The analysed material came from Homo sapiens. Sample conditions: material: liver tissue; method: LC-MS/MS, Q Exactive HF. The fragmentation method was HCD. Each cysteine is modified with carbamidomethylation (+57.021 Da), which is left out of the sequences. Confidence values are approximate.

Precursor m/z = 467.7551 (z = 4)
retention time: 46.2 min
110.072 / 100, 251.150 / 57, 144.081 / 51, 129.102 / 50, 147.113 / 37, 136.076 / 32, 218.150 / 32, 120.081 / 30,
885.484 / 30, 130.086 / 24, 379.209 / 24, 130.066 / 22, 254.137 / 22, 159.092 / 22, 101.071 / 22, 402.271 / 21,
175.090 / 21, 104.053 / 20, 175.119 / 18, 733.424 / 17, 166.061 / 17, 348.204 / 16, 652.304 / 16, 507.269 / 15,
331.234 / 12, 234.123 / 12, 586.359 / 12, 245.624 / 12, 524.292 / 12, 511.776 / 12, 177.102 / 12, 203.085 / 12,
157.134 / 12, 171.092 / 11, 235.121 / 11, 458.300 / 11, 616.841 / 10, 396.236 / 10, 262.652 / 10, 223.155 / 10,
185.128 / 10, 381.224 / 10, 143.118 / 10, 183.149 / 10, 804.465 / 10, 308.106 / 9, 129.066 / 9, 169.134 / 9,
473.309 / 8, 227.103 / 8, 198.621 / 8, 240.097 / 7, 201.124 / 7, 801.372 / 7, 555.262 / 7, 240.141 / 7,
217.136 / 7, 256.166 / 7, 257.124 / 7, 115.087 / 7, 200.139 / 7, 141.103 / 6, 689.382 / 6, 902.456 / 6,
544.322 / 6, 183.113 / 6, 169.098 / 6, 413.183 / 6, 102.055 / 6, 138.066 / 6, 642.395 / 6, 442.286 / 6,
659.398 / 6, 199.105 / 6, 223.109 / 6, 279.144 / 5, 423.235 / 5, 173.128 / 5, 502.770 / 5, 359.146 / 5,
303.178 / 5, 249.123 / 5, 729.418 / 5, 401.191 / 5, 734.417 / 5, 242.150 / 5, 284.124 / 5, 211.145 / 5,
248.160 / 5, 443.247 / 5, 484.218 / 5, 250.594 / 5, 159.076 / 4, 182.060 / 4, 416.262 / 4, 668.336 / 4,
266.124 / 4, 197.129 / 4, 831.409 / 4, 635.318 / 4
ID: LHQQQPLHPEWAALAK isolated at M+1 (90%)
Calculated mass: 1865.9901 Da; Bonds covered: 11 of 15; Protein's organism: Homo sapiens; Precursor neutral mass: 1866.991 Da (M+1 peak); Residues whose order the peaks leave open: L1-H2, P6-L7, P9-W11
Ions assigned:
110.072,immonium H
251.150,b2
129.102,y1-18
147.113,y1
218.150,y2
885.484,y8
130.086,y1-17
379.209,b3
254.137,b4^2
159.092,immonium W
101.071,immonium Q
402.271,y4
348.204,int(PLH)
507.269,b4
331.234,y3
245.624,b4-17^2
511.776,y9^2
616.841,y11^2
223.155,a2
473.309,y5
201.124,y2-17
256.166,int(AAL)
200.139,y2-18
413.183,int(PEW)
102.055,immonium E
423.235,b7^2
502.770,y9-18^2
443.247,y8^2
484.218,int(PEWA)
668.336,int(PEWAAL)